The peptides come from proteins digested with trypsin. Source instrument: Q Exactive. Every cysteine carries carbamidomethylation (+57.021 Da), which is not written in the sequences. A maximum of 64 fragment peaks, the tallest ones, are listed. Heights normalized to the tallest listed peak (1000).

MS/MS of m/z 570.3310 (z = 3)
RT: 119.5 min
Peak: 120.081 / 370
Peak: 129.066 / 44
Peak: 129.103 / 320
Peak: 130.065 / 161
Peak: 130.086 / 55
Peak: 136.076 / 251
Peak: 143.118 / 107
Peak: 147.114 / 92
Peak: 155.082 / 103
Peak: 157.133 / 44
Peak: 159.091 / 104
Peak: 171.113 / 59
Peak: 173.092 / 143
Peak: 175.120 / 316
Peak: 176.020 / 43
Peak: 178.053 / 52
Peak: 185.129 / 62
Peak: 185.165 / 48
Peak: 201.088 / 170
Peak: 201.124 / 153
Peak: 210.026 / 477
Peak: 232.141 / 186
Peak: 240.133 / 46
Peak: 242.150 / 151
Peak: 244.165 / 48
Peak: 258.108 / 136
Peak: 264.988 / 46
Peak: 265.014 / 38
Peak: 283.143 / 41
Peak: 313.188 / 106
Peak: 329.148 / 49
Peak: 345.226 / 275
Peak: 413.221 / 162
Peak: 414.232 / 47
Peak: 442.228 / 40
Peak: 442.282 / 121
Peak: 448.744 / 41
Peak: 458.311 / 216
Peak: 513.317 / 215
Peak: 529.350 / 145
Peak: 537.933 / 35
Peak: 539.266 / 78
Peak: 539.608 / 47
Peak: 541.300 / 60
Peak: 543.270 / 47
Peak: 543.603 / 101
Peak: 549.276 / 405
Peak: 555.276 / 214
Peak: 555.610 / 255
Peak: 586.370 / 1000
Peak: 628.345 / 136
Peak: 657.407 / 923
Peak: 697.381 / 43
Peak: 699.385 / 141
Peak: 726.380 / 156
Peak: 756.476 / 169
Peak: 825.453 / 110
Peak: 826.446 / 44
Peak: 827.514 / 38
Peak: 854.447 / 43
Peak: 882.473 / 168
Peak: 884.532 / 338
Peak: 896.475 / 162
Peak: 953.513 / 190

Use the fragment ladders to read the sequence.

The precursor, m/z 570.3310 with charge state 3+, has neutral mass 1707.971 Da.

y ions: C-terminus first, starting mass water plus a proton (19.018):
y1 175.120: +156.102 = R
y2 232.141: +57.021 = G
y3 345.226: +113.085 = L/I
y4 458.311: +113.085 = L/I
y5 529.350: +71.039 = A
y6 586.370: +57.020 = G
y7 657.407: +71.037 = A
y8 756.476: +99.069 = V
y9 827.514: +71.038 = A
y10 884.532: +57.018 = G
Subtracting the last y ion from MH+: 824.45 = residues left unassigned

b ions in order from the N-terminus, measured from a proton (1.007):
b2 201.088: +200.081 = a gap that fits A + E (order open)
b3 258.108: +57.020 = G
b4 329.148: +71.040 = A
b5 442.228: +113.080 = L/I
b6 541.300: +99.072 = V
b ion 726.380: +185.080 = a gap that fits A + N, or G + Q (order open)
b ion 825.453: +99.073 = V
b ion 882.473: +57.020 = G
b ion 953.513: +71.040 = A

Together the steps give {200.081}GALV{185.080}VGAVAGALLGR, with each open stretch written as its mass. L stands for leucine or isoleucine, which have the same mass.

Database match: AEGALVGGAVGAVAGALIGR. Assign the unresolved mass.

AE accounts for the 200.081 gap (calc. 200.080).
GGA accounts for the 185.080 gap (calc. 185.080).
The whole peptide comes to 1707.963 Da, against 1707.971 measured.

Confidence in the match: confident, 99%
Peak labels: 129.07 int. GA, 143.12 int. AV-CO, 157.13 int. AL-CO, 171.11 int. AV, 173.09 a2, 175.12 y1, 185.13 int. AL, 201.09 b2, 232.14 y2, 242.15 int. GAL, 258.11 b3, 313.19 int. AGAL, 329.15 b4, 345.23 y3, 442.23 b5, 458.31 y4, 529.35 y5, 541.30 b6, 586.37 y6, 657.41 y7, 726.38 b9, 756.48 y8, 825.45 b10, 827.51 y9, 882.47 b11, 884.53 y10, 953.51 b12